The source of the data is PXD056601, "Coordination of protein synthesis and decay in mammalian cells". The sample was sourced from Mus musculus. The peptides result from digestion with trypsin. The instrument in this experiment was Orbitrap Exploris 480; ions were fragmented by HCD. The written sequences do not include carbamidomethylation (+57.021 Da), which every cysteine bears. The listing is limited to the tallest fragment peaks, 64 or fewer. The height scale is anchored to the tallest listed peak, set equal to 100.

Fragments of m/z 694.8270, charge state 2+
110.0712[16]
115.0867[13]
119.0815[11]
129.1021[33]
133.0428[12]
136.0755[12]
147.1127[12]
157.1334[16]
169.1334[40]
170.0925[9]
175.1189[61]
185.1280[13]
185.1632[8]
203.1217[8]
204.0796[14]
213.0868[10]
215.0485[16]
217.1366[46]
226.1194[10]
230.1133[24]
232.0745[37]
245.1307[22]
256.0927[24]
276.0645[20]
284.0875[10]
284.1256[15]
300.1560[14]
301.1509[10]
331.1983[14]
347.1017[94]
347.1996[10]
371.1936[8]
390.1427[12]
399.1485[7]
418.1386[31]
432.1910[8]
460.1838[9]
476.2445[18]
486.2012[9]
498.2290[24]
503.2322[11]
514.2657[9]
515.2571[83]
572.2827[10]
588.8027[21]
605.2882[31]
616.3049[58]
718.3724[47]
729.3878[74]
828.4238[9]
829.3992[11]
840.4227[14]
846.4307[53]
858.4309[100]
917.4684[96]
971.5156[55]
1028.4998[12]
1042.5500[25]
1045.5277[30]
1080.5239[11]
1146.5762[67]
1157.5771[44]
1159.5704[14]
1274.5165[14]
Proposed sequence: ACDALELTPQDR
Probability: 0.99
Next best: n/a
Chemical formula: C56H93N17O22S; Calculated monoisotopic mass: 1387.6402 Da; Precursor error: -0.5 ppm; Protein match: Protein-lysine N-trimethyltransferase SMYD5 (Smyd5, Q3TYX3); Protein positions: 266-277; Organism: Mus musculus; Termini: one end was not made by the enzyme
Assignments: 175.12 y_1; 515.26 y_4; 616.30 y_5; 729.39 y_6; 858.43 y_7; 971.52 y_8; 1042.55 y_9; 1157.58 y_10; 232.07 b_2; 347.10 b_3; 418.14 b_4; 498.23 y_4-NH3; 840.42 y_7-H2O; 204.08 a_2; 390.14 a_4; 157.13 AL-CO internal; 185.13 AL internal; 226.12 PQ internal; 276.06 CD internal; 300.16 DAL internal; 460.18 CDAL internal; 133.04 Imm-C(cam)